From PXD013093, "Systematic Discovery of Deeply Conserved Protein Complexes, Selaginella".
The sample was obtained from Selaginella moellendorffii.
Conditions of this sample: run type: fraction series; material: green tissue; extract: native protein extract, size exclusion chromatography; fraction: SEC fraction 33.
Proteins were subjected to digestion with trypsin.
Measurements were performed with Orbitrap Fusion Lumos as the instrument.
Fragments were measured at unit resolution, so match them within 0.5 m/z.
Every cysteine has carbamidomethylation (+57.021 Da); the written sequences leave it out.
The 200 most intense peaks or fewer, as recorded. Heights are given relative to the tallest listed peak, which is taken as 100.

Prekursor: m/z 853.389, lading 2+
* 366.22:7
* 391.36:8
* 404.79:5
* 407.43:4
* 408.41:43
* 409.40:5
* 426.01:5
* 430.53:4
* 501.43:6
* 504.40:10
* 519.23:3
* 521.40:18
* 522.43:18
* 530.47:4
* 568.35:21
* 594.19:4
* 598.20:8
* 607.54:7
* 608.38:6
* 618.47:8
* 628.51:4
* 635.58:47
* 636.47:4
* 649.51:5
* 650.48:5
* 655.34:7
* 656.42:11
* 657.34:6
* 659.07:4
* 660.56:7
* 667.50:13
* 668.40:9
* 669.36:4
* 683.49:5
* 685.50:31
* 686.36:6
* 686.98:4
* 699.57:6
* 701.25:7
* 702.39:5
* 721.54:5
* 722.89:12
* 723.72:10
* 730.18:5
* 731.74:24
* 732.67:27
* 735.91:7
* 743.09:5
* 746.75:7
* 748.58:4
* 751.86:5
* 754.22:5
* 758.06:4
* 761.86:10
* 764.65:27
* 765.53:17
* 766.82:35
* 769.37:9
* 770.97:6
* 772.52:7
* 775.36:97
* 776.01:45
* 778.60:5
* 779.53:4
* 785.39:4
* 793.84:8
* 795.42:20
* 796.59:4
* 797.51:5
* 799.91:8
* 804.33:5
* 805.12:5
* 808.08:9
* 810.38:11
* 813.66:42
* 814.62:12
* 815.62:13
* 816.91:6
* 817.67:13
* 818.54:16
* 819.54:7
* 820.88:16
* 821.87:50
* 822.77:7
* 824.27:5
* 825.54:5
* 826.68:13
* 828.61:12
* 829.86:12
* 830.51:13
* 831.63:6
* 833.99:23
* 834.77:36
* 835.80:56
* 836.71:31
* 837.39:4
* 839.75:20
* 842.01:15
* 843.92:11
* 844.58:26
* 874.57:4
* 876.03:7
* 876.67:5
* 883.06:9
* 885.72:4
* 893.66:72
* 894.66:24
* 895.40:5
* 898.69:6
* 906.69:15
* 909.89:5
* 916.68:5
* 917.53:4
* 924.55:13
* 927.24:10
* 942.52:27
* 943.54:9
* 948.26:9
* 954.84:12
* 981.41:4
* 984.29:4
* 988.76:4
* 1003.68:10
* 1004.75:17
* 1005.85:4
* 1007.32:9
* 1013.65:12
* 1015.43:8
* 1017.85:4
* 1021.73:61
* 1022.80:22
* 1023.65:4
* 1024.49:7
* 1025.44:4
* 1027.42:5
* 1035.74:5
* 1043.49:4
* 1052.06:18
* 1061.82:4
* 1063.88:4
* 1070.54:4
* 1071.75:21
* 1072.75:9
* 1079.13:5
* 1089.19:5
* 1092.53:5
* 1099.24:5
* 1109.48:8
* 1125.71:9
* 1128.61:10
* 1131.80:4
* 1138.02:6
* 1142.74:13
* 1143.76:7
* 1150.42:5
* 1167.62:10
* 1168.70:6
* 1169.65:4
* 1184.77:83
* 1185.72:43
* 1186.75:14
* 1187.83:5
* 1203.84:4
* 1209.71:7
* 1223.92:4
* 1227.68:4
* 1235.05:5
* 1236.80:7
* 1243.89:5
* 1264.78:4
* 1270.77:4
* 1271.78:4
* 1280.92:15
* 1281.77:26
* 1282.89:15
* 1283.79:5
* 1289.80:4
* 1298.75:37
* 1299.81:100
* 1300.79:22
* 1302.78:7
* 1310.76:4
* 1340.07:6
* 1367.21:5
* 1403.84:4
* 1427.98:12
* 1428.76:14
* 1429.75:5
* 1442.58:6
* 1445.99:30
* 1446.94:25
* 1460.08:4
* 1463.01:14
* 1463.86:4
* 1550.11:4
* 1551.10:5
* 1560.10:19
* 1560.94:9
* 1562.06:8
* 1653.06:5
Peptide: GVSYDYQEENLFNK (0.99)
Mods: none
Chemical formula: C76H108N18O27
Theoretical neutral mass: 1704.7631 Da
Explained intensity: 40%
Precursor neutral mass: 1704.763 Da
Annotated peaks: y10 at 1299.81; y12 2+ at 775.36; y9 at 1184.77; y7 at 893.66; y8 at 1021.73; y5 at 635.58; y3 at 408.41; b7 at 813.66; b11 at 1298.75; b6 at 685.50; b8 at 942.52; y6 at 764.65; b11-NH3 or y10-H2O at 1281.77; p-H2O 2+ at 844.58; y7 isotope at 894.66; y8 isotope at 1022.80; y10 isotope at 1300.79; b9 at 1071.75; y4 at 521.40; b5 at 522.43; y6 isotope at 765.53; y11 at 1463.01; b12-NH3 at 1428.76; b8-H2O at 924.55; b6-H2O at 667.50; b7 isotope at 814.62; b5-H2O at 504.40; y8-H2O at 1003.68; b8 isotope at 943.54; b9 isotope at 1072.75; b6 isotope at 686.36; y3 isotope at 409.40; b12-NH3 isotope at 1429.75; y11 isotope at 1463.86; y5 isotope at 636.47; b4 at 407.43